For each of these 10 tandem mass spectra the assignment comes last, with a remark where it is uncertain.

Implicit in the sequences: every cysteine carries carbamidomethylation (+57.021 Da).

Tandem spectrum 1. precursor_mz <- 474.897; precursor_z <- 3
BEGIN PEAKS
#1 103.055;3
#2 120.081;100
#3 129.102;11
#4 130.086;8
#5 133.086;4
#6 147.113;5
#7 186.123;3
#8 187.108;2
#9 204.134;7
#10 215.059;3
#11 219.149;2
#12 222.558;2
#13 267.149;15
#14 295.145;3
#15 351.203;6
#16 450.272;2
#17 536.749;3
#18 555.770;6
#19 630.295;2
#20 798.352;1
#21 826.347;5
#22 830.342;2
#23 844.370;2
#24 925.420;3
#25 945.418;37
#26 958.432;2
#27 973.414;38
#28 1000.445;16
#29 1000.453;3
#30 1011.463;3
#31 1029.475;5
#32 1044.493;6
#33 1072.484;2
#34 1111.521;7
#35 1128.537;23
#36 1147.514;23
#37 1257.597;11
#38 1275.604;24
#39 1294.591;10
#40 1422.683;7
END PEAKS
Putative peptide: unassigned

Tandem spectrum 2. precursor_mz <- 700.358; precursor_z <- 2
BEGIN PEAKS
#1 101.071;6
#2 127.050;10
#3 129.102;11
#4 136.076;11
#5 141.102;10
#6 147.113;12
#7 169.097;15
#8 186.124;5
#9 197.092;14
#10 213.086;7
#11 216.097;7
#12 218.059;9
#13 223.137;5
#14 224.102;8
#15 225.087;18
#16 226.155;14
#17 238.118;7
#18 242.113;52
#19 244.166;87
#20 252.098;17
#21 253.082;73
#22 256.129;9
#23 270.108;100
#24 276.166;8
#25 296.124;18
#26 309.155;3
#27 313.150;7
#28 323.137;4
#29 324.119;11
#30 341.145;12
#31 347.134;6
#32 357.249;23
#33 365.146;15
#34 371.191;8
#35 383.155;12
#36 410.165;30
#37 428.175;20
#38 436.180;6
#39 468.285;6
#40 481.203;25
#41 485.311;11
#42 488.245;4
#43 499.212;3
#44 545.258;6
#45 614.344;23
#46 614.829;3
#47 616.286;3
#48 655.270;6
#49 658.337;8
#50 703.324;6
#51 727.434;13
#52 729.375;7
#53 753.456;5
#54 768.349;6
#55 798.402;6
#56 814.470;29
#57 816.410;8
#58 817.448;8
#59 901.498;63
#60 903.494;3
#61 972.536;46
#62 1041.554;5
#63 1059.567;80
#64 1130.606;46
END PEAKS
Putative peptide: not identified

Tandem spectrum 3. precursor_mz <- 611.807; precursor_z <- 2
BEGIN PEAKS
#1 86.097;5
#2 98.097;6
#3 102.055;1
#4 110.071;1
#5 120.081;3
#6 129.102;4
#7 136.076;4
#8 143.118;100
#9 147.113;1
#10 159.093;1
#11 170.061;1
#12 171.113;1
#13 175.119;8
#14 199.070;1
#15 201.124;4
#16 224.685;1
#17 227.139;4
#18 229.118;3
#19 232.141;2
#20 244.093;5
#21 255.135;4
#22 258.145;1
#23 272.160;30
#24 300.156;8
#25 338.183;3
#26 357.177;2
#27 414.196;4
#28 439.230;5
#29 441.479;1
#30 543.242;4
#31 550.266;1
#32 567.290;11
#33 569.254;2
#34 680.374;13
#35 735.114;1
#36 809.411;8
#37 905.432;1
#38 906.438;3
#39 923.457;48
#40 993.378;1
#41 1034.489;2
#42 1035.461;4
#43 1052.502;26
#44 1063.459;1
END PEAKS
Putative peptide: no peptide assigned

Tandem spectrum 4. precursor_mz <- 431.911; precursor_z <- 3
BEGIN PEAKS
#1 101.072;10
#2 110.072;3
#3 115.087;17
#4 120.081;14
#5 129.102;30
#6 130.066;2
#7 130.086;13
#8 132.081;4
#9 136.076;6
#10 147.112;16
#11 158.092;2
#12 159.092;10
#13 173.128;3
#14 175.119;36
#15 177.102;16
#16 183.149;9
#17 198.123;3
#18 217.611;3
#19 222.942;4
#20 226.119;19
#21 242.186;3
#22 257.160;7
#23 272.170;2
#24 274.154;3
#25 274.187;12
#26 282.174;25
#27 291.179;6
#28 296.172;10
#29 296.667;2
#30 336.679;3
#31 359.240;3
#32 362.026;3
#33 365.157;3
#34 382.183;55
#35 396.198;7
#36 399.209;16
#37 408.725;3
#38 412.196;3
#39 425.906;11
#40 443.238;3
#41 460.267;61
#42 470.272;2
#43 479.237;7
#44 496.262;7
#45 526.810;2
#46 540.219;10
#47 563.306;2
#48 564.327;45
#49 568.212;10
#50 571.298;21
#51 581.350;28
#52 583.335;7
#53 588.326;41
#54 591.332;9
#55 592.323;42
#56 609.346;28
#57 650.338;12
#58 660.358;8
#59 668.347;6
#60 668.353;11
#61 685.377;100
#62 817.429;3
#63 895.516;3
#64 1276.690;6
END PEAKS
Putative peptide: unassigned

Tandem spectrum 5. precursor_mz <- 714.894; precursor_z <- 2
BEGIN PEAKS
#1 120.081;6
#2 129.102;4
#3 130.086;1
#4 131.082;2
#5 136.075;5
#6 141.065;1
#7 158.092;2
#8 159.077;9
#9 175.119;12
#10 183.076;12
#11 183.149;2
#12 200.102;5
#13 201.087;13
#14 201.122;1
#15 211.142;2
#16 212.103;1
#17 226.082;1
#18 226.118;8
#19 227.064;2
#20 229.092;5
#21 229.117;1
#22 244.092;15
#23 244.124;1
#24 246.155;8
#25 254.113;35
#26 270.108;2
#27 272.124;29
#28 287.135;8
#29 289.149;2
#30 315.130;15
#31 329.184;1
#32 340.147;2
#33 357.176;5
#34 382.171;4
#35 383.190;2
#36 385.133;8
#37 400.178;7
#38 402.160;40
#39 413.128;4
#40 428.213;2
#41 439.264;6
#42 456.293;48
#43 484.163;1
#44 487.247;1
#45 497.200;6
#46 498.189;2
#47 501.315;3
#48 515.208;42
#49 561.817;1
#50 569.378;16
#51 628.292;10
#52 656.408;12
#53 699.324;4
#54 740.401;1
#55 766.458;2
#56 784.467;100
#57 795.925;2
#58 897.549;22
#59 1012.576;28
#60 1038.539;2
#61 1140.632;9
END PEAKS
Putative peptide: no peptide assigned

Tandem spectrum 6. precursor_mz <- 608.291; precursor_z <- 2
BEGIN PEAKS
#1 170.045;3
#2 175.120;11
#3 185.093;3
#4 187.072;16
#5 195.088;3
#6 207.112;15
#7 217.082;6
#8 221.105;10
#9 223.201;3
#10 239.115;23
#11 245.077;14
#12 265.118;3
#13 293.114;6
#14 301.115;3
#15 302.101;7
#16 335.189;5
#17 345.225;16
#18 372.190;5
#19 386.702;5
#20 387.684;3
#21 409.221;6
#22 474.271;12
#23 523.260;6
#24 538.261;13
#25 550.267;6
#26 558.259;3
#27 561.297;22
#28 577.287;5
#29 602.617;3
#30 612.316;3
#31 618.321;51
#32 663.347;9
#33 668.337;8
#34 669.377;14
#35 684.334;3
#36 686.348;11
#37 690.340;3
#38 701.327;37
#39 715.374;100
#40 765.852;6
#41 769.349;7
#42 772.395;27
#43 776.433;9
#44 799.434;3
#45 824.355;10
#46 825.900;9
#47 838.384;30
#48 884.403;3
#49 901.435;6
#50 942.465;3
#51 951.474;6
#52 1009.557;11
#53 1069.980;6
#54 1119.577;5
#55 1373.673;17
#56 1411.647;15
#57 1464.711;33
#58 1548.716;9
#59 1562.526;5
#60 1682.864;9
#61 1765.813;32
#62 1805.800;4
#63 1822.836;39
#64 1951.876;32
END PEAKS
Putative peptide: unknown

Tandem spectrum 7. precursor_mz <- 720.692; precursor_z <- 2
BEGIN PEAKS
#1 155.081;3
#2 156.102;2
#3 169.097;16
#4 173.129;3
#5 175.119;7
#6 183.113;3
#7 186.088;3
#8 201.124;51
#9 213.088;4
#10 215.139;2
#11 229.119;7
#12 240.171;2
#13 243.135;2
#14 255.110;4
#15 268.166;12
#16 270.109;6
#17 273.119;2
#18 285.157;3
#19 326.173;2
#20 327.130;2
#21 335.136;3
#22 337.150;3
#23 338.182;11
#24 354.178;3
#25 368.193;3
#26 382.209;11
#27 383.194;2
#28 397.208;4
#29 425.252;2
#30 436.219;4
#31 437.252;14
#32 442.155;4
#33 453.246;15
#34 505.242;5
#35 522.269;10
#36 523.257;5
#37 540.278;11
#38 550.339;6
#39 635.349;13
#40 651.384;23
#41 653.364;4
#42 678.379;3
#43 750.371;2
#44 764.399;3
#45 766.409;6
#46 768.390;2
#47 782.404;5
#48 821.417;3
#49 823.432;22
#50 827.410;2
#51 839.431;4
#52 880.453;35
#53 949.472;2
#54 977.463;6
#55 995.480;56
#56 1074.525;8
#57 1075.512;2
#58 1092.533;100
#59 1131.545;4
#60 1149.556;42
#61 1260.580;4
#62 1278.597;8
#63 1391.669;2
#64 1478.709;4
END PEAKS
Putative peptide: none found

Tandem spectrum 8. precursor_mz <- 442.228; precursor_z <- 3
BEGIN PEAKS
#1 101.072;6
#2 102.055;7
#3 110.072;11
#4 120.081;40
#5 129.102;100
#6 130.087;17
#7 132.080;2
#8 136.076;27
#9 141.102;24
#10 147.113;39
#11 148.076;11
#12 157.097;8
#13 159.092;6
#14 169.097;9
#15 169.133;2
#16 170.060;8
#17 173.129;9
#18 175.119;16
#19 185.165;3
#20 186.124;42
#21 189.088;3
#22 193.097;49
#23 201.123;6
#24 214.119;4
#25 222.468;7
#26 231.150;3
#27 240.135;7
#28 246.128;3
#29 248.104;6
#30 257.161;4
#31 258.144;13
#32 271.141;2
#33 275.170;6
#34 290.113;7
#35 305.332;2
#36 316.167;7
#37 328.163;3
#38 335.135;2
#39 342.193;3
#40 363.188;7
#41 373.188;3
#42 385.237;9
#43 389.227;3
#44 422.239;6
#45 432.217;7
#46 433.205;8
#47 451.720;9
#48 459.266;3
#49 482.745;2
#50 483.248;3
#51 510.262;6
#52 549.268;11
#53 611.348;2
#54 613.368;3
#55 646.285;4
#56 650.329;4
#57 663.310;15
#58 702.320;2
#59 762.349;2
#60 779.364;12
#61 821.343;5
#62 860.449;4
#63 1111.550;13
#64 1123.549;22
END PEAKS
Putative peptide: not identified

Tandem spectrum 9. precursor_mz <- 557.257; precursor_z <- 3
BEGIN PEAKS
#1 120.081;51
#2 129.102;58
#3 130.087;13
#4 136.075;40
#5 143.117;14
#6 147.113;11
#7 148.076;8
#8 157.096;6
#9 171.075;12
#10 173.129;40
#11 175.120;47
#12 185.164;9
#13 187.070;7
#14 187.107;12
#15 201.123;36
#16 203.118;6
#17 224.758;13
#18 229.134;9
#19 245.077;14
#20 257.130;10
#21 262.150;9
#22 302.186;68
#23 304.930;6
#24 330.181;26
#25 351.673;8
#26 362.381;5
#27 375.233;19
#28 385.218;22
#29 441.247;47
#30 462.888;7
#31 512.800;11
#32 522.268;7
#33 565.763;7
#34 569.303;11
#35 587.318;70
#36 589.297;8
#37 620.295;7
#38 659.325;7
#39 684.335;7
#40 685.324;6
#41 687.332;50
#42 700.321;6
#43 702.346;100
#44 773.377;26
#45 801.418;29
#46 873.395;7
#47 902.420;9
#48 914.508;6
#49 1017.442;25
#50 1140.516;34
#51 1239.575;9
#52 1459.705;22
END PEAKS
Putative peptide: no reliable match

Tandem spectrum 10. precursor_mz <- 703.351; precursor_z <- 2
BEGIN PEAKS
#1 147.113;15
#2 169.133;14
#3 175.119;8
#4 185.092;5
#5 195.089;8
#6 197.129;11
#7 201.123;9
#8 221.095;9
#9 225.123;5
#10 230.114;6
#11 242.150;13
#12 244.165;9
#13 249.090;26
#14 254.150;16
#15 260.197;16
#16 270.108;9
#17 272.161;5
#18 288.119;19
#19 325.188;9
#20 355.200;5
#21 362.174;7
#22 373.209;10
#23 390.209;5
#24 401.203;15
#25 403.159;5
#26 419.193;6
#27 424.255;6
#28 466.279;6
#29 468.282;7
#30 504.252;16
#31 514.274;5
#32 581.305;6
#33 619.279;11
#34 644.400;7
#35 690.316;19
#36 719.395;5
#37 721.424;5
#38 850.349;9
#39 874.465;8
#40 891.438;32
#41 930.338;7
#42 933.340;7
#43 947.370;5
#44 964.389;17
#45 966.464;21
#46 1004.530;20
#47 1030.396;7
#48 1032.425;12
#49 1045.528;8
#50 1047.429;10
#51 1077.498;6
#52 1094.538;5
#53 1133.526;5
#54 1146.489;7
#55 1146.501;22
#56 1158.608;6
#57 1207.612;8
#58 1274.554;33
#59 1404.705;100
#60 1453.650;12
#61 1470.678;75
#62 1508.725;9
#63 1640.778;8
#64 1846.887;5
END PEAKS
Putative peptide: unassigned

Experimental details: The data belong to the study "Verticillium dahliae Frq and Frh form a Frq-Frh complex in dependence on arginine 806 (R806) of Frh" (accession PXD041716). Sample from Verticillium dahliae JR2. The study tests whether the clock proteins Frq and Frh of the plant pathogenic fungus Verticillium dahliae form a complex, and whether this depends on arginine 806 of Frh. GFP pull-downs from strains expressing Frh-GFP or Frh(R806H)-GFP were compared with a wild-type control carrying free GFP, in three biological replicates. Enzyme used for proteolysis: trypsin. Instrument = Q Exactive HF. Charge deconvolution was applied to those fragments whose charge was readable.